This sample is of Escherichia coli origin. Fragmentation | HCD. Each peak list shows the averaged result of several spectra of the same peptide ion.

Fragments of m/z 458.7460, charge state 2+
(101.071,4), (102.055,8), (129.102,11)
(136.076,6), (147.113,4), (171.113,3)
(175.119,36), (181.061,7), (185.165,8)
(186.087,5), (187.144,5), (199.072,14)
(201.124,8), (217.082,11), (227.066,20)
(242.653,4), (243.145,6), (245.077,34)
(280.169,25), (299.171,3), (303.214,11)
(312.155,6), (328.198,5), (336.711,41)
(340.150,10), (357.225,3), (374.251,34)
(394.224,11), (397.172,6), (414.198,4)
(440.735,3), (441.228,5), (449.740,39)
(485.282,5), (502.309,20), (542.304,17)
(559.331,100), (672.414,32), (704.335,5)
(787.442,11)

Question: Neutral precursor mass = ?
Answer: The value is 915.477 Da, the product of (m/z − 1.00728) and 2.

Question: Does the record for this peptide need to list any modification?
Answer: No reportable modification.

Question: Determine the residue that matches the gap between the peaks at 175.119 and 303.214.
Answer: Peak-to-peak difference 128.095; matches lysine (K), residue mass 128.095.

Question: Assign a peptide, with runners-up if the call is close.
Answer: EDLGQAKR
Confidence in the match: almost certain, 99%

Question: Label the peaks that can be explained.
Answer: imm Q = 101.07 | a1 = 102.06 | internal LG = 171.11 | y1 = 175.12 | internal GQ = 186.09 | a2 = 217.08 | b2-H2O = 227.07 | y4-NH3++ = 243.15 | b2 = 245.08 | y5++ = 280.17 | internal LGQ = 299.17 | y2 = 303.21 | y6-NH3++ = 328.20 | y6++ = 336.71 | b3-H2O = 340.15 | y3-NH3 = 357.23 | y3 = 374.25 | y7++ = 394.22 | b4-H2O = 397.17 | internal DLGQ = 414.20 | p-H2O++ = 449.74 | y4-NH3 = 485.28 | y4 = 502.31 | y5-NH3 = 542.30 | y5 = 559.33 | y6 = 672.41 | y7 = 787.44

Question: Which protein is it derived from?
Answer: Chaperonin GroEL (groEL, P0A6F5), residues 315 to 322.

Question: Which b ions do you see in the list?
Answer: b2.

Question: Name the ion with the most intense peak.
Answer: Peak m/z 559.331 -> y5: the last 5 residues (GQAKR), charge 1+.